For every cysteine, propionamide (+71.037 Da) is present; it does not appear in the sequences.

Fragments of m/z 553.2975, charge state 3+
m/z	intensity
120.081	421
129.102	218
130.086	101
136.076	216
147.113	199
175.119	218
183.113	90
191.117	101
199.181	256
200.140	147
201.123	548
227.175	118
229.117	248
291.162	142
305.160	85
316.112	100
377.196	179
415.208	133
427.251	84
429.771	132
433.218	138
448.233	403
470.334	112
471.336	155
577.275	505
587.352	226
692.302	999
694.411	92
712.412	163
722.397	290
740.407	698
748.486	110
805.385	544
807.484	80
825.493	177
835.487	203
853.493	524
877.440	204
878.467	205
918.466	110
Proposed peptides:
#1 EFRPPLILDEAMAR 0.99
Mods: none
Elemental formula: C74H120N20O21S
Calculated monoisotopic mass: 1656.8658 Da
Precursor mass error: +3.0 ppm
Backbone bonds with an ion: 8 of 13
Protein: UDP-N-acetylhexosamine pyrophosphorylase-like protein 1 (UAP1L1, A0AAA9TI64)
Order not fixed by the main ion series: E1-R3, P4-L6, M12-A13
Fragment assignments: imm(F) at 120.081 | y1 at 175.119 | int(LI-CO) at 199.181 | int(LD-CO) at 201.123 | int(LI) at 227.175 | int(LD) at 229.117 | b5-H2O²⁺ at 305.160 | int(DEA) at 316.112 | y3 at 377.196 | b3-H2O at 415.208 | b7²⁺ at 427.251 | b3 at 433.218 | y4 at 448.233 | y5 at 577.275 | y6 at 692.302 | a6 at 712.412 | b6-H2O at 722.397 | b6 at 740.407 | y7 at 805.385 | a7 at 825.493 | b7-H2O at 835.487 | b7 at 853.493 | y8 at 918.466

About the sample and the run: Sample origin: Bos taurus. Conditions of this sample: strain: German Holstein; material: kidney cortex and medulla; medium: total mixed ration, 15% crude protein. Enzymatic digestion was performed using trypsin. Spectra from Q Exactive HF.